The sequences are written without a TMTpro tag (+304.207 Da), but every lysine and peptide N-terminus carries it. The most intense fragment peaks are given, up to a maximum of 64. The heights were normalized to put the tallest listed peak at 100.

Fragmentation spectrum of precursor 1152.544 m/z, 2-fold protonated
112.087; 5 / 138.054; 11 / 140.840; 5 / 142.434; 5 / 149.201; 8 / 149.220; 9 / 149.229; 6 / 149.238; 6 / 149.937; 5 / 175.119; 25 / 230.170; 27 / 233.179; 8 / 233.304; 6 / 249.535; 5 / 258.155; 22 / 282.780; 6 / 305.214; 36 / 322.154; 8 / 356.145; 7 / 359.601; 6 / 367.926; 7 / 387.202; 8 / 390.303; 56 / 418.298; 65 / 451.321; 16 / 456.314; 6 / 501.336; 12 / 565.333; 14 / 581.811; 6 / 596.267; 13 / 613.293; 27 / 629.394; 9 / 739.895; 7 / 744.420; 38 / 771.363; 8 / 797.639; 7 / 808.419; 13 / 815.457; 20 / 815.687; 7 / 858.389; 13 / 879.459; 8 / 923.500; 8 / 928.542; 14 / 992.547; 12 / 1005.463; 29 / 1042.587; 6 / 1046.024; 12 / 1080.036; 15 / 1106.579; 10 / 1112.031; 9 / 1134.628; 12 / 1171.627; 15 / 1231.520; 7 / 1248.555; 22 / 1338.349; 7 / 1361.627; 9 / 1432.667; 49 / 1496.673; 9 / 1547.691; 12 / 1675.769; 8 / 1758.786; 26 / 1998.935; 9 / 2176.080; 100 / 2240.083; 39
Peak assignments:
y1	175.119
y2	322.154
y13	1496.673
b1	418.298
b2	565.333
b4	808.419
b5	879.459
b6	992.547
b7	1106.579
y2-CH4SO	258.155
y5-CH4SO	613.293
y7-CH4SO	771.363
y9-CH4SO	1005.463
y11-CH4SO	1248.555
y12-CH4SO	1361.627
y13-CH4SO	1432.667
y14-CH4SO	1547.691
b2-CH4SO	501.336
b3-CH4SO	629.394
b4-CH4SO	744.420
b5-CH4SO	815.457
b6-CH4SO	928.542
b7-CH4SO	1042.587
b8-CH4SO	1171.627
a1	390.303
internal-PEE	356.145
immonium R-NH3	112.087
whole tag	305.214
Candidates:
- IM(+15.99)QDAINEFSGTPEEM(+15.99)R - secure, 99%
Calculated monoisotopic mass: 2303.0734 Da
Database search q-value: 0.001
Taxon: Mus musculus
Neutral mass: 2303.073 Da
Order taken from the database: Q3-D4, E8-E15

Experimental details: The biological material was derived from Mus musculus. Digest: trypsin. Mass spectrometer: Orbitrap Fusion Lumos.